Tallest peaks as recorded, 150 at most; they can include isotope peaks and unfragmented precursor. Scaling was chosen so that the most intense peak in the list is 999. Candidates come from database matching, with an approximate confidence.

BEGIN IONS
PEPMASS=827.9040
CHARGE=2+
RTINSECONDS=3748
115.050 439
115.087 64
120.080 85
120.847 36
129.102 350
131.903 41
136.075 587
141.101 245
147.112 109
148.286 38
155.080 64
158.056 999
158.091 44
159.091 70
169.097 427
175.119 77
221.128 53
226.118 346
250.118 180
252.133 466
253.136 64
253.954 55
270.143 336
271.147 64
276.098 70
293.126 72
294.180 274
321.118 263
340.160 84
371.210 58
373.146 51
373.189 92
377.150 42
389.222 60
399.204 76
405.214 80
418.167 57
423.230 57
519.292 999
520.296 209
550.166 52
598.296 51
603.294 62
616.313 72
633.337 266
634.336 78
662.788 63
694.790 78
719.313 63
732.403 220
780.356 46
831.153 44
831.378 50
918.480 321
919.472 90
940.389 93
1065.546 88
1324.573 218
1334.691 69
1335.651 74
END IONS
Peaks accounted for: 147.11 y1 +K, 294.18 y2 +F, 519.29 y4 +PQ, 633.34 y5 +N, 732.40 y6 +V, 918.48 y7 +W, 1065.55 y8 +F, 1334.69 y11 +PAT, 158.06 b1 +[+43.0058]-N, 321.12 b2 +Y, 418.17 b3 +P, 129.10 y1-H2O, 405.21 y3-NH3, 616.31 y5-NH3, 719.31 b6-H2O, 293.13 a2, 141.10 internal PA-CO, 169.10 internal PA, 226.12 internal PQ, 252.13 internal PAT-H2O, 270.14 internal PAT, 340.16 internal NPQ, 603.29 internal PATFW, 120.08 imm(F), 136.08 imm(Y), 159.09 imm(W), 253.14 internal PAT-H2O isotope, 271.15 internal PAT isotope, 520.30 y4 isotope, 634.34 y5 isotope
First choice: [+43.0058]-NYPATFWVNPQFK (prob. 99%)
Mods: carbamylation on the N-terminus
Monoisotopic mass: 1653.7940 Da
Mass error: -0.3 ppm
Matched intensity: 75%
Protein's organism: Homo sapiens

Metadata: The origin of the sample is Homo sapiens. Conditions of this sample: material: lung tissue; clinical group: lung squamous cell carcinoma tumor; method: label-free LC-MS/MS, Q Exactive, basic reversed-phase fractionation; fraction: bRPLC fraction 11. Protease: trypsin. Fragmentation = HCD.